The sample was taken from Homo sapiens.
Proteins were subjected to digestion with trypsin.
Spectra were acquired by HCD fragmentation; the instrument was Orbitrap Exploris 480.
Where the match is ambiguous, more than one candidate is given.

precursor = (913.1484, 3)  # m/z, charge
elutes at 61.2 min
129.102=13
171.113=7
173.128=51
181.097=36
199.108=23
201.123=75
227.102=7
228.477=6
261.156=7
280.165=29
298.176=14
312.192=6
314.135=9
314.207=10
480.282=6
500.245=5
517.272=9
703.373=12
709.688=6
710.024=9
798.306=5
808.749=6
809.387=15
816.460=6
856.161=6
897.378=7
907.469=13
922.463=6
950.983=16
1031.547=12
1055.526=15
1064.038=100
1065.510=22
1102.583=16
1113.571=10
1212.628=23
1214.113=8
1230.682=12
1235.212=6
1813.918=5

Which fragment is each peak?
261.156 (y2 +NK) | 517.272 (y4 +QQ) | 703.373 (y6 +SV) | 816.460 (y7 +L) | 1031.547 (y9 +SQ) | 1102.583 (y10 +A) | 1230.682 (y11 +K) | 1813.918 (y16) | 907.469 (y16++) | 950.983 (y17++ +S) | 1064.038 (y19++ +PE) | 1113.571 (y20++ +V) | 1212.628 (y22++ +PT) | 808.749 (y22+++) | 201.123 (b2 +TV) | 314.207 (b3 +L) | 129.102 (y1-H2O) | 500.245 (y4-NH3) | 1055.526 (y19-NH3++) | 173.128 (a2) | 171.113 (int PT-CO) | 181.097 (int PT-H2O) | 199.108 (int PT) | 227.102 (int PE) | 280.165 (int PTV-H2O) | 298.176 (int PTV) | 312.192 (int LPT) | 314.135 (int PES)

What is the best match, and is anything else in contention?
TVLPTVPESPEEEVKASQLSVQQNK (confidence 99%)